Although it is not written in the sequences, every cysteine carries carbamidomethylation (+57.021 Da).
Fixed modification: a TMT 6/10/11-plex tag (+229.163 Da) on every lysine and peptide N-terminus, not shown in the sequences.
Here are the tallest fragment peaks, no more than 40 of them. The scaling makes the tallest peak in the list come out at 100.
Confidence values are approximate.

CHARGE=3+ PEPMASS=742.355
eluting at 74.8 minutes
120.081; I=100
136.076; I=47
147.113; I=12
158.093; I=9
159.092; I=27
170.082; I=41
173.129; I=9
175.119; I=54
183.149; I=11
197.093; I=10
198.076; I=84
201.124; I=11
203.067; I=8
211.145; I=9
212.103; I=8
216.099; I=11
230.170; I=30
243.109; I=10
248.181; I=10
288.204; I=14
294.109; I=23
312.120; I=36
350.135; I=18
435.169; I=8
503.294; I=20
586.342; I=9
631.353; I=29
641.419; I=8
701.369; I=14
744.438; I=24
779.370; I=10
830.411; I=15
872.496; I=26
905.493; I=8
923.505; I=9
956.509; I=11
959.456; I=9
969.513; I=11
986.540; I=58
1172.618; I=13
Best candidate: VDAADEEM(+15.99)VDLVEM(+15.99)EIR - probable, 90%
PTMs: oxidation on M8 and oxidation on M14
Formula: C89[13C]4H154N21[15N]O36S2
Calculated monoisotopic mass: 2224.0442 Da
Cleavages seen: 6 of 16
Observed mass: 2224.043 Da
Order taken from the database: V1-A4, M8-E15
Interpreted peaks:
| m/z | ion |
|---|---|
| 158.093 | y1-NH3 |
| 175.119 | y1 |
| 230.170 | intact tag |
| 288.204 | y2 |
| 586.342 | b4 |
| 701.369 | b5 |
| 830.411 | b6 |
| 956.509 | y8-CH4SO |
| 959.456 | b7 |

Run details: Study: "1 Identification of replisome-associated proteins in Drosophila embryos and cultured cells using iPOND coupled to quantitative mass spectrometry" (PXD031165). Sampled organism(s): Drosophila melanogaster. Experimental condition: extract: iPOND streptavidin pull-down of EdU-labelled nascent chromatin; multiplexed conditions: EdU pulse and thymidine chase replicates. The proteins were cleaved with trypsin. The experiment used HCD for fragmentation.